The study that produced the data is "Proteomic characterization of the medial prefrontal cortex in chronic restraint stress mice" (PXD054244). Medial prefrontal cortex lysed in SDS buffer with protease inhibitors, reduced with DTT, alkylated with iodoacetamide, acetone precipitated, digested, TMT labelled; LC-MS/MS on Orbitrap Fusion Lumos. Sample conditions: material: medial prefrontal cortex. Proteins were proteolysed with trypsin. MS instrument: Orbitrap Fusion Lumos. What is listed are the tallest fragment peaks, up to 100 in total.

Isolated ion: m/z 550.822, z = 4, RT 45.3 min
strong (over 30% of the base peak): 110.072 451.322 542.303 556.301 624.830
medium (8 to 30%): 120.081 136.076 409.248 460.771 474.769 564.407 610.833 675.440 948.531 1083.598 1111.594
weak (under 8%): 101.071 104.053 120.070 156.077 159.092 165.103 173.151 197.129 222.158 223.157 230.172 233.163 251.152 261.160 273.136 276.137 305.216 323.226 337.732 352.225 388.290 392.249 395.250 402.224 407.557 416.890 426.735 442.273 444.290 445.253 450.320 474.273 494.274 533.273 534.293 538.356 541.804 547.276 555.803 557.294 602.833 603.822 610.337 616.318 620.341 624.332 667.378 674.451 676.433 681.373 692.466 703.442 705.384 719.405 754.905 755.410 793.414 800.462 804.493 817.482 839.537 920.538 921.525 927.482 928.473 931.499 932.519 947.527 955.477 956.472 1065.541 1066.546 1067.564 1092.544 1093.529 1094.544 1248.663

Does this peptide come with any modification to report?
Affirmative: a TMTpro tag on the N-terminus and a TMTpro tag on K12.

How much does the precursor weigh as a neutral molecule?
The m/z less the proton mass (1.00728), all multiplied by 4, is 2199.259 Da.

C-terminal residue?
It is lysine (K).

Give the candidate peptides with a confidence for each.
(+304.21)-RLENMYHLFQLK(+304.21) 99%

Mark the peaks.
* 451.322 = y1+
* 564.407 = y2+
* 692.466 = y3+
* 839.537 = y4+
* 703.442 = b3+
* 352.225 = b3++
* 817.482 = b4+
* 409.248 = b4++
* 948.531 = b5+
* 474.769 = b5++
* 1111.594 = b6+
* 556.301 = b6++
* 1248.663 = b7+
* 624.830 = b7++
* 416.890 = b7+++
* 681.373 = b8++
* 754.905 = b9++
* 674.451 = y3-H2O+
* 800.462 = b4-NH3+
* 931.499 = b5-NH3+
* 616.318 = b7-NH3++
* 920.538 = a5+
* 1083.598 = a6+
* 223.157 = internal HL-CO
* 251.152 = internal HL
* 261.160 = internal LF
* 276.137 = internal FQ
* 101.071 = imm. Q
* 104.053 = imm. M
* 110.072 = imm. H
* 120.081 = imm. F
* 136.076 = imm. Y
* 305.216 = cleaved tag
* 755.410 = b9++ isotope

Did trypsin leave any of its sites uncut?
After R1; 1 in total.

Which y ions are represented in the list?
y1, y2, y3 and y4.

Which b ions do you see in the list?
b3, b4, b5, b6, b7, b8 and b9.